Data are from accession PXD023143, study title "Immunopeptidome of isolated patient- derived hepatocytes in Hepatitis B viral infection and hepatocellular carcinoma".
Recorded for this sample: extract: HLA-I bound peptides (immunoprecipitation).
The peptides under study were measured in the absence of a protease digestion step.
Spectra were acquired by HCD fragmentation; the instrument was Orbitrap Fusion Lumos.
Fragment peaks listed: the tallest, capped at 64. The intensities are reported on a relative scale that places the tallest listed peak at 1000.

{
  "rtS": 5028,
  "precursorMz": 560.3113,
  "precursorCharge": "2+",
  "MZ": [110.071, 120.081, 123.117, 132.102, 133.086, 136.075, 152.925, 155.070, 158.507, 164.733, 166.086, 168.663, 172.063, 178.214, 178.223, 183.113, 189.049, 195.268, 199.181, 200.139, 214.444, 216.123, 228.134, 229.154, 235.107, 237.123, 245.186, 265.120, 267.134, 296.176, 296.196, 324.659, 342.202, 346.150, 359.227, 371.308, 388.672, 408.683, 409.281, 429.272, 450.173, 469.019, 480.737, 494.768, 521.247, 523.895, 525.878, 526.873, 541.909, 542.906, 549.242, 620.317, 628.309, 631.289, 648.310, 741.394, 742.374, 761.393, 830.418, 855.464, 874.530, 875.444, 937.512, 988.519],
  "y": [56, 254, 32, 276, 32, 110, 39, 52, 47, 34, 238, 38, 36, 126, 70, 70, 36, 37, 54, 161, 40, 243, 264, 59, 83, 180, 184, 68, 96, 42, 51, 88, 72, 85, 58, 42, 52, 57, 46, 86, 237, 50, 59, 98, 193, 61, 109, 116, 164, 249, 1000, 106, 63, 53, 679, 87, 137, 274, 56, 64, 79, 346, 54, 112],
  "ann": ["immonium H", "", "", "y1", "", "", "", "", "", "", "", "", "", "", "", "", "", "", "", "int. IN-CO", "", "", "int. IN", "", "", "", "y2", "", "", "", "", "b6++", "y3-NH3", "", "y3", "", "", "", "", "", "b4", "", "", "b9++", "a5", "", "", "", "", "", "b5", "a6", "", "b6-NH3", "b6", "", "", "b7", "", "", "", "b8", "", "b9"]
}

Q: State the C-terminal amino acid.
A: Leucine or isoleucine, i.e. L/I.

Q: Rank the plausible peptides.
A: {"[Gln->pyro-Glu]-QHSNVVINLI": "99%"}